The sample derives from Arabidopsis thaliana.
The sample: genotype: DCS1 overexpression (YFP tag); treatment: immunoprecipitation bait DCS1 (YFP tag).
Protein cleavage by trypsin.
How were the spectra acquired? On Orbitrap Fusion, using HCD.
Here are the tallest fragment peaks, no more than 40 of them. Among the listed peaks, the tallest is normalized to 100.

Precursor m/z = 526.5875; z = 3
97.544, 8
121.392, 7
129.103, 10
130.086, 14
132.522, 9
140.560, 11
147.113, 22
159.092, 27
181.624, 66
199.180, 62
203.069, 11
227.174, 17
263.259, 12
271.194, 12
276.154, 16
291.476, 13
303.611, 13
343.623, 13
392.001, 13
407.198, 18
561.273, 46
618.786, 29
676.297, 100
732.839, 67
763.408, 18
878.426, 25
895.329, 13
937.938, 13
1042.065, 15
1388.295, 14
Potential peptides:
#1 LLDDGWDKEVMEK (confidence 99%)
Modified residues: none
Elemental formula: C69H108N16O24S
Calculated mass: 1576.7443 Da
Precursor mass error: -2.3 ppm
Intensity explained: 66%
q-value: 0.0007
Cleavage: one end was not made by the enzyme
Order not fixed by the main ion series: G5-W6, K8-V10
Annotated peaks: 676.297 y11++; 732.839 y12++; 199.180 a2; 561.273 y9++; 618.786 y10++; 159.092 imm(W); 878.426 y7; 147.113 y1; 407.198 y3; 763.408 y6; 227.174 b2; 276.154 y2; 130.086 y1-NH3; 129.103 y1-H2O